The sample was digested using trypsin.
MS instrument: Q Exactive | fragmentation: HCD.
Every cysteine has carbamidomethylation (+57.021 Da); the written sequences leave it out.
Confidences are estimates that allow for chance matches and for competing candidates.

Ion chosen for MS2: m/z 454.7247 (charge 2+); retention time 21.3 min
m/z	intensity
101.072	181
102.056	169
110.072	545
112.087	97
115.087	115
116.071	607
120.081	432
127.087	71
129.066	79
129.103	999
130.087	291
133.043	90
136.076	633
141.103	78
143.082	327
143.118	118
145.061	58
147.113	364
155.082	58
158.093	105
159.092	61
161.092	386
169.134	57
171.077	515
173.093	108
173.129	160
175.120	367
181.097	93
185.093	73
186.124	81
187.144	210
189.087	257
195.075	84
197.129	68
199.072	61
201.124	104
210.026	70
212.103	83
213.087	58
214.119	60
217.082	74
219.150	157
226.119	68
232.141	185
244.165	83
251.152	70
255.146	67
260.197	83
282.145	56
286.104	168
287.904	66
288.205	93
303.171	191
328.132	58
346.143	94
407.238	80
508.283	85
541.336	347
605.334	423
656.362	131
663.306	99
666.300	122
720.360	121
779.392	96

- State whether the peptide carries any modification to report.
  Yes. Modification(s): oxidation on M6.

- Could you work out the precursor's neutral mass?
  The expression (m/z − 1.00728) × 2 evaluates to 907.435 Da.

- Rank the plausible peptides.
  STDPTM(+15.99)IK
Reliability: 99%
Alternatives: n/a

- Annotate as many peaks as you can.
  129.103: y1-H2O | 130.087: y1-NH3 | 147.113: y1 | 161.092: a2 | 171.077: b2-H2O | 189.087: b2 | 260.197: y2 | 286.104: b3-H2O | 303.171: y5++ | 328.132: internal-PTM(+15.99)-H2O | 346.143: internal-PTM(+15.99) | 508.283: y4 | 541.336: y5-CH4SO | 605.334: y5 | 656.362: y6-CH4SO | 720.360: y6

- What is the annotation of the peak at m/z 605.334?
  The peak at m/z 605.334 is the ion y5, which here means the last 5 residues (PTMIK), charge 1+.